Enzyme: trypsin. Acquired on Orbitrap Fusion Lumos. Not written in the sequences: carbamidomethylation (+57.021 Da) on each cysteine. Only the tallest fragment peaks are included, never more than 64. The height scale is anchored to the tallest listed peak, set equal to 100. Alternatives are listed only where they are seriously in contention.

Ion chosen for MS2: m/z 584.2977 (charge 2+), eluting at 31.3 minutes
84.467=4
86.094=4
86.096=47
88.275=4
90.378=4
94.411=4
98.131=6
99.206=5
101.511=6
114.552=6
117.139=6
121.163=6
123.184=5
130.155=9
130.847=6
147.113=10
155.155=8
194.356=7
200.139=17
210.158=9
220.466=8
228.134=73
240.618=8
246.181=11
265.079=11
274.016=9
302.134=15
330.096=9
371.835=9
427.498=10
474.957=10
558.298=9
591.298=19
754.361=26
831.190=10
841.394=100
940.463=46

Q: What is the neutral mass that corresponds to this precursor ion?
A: The calculation (m/z − 1.00728) × 2 returns 1166.581 Da.

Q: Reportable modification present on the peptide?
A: Negative.

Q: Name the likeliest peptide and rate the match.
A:
* GGIVSYTDEVK	0.99

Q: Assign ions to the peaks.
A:
m/z 86.096: Imm-L/I
m/z 147.113: y(1)
m/z 200.139: a(3)
m/z 228.134: b(3)
m/z 246.181: y(2)
m/z 591.298: y(5)
m/z 754.361: y(6)
m/z 841.394: y(7)
m/z 940.463: y(8)

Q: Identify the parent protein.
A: Competence protein (CTM58_10370, A0A2M8TQD9), residues 50 to 60; the same sequence is also encoded elsewhere (other genes: 10).

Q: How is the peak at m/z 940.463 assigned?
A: The signal at m/z 940.463 is annotated y(8): the last 8 residues (VSYTDEVK), charge 1+.

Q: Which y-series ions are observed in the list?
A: y1, y2, y5, y6, y7 and y8.

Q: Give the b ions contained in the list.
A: b3.